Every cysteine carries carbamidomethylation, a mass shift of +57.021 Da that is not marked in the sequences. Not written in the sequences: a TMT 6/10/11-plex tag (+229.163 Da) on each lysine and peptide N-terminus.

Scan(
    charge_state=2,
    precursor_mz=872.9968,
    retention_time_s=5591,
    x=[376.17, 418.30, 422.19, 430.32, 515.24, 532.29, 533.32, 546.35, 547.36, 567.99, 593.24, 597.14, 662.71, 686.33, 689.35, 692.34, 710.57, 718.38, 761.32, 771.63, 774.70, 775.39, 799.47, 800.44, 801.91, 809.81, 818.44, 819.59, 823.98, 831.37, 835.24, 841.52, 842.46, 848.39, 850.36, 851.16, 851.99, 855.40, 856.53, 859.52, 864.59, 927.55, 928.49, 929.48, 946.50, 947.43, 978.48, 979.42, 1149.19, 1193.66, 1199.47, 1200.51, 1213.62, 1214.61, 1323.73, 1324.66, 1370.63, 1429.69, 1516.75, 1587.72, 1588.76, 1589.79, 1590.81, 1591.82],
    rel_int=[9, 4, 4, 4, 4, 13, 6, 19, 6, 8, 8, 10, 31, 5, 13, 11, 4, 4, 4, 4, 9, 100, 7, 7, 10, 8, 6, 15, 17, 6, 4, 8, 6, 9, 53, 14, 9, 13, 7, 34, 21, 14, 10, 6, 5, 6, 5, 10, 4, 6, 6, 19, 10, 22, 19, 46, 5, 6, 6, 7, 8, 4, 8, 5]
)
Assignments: {"376.17": "y1 +K", "546.35": "y3 +VA", "718.38": "y5 +GD", "831.37": "y6 +I", "946.50": "y7 +S(fo)", "1213.62": "y10 +PGI", "418.30": "b2 +ST", "532.29": "b3 +N", "686.33": "b5 +PG", "799.47": "b6 +I", "1199.47": "b10", "430.32": "y2-NH3", "515.24": "b3-NH3", "533.32": "b3 iso1", "547.36": "y3 iso1"}
Peptide: STNPGIS(fo)IGDVAK
P(correct): 25%
Alternatives: something else, probability 75%

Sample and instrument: Source organism: Homo sapiens. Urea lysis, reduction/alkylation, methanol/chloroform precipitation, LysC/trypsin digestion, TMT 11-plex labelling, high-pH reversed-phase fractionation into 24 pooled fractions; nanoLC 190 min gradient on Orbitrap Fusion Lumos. Sample conditions: run type: fraction series; strain: Jurkat; material: cells; health: T-cell acute lymphoblastic leukemia cell line; time: 4 hours; tmt channels: vehicle (DMSO) x3, ALV1 1 µM, ALV2 1 µM; fraction: 1. Proteolysis: trypsin. The measurements used Orbitrap Fusion Lumos as the mass spectrometer and CID for fragmentation. Fragment m/z values are accurate only to about 0.5.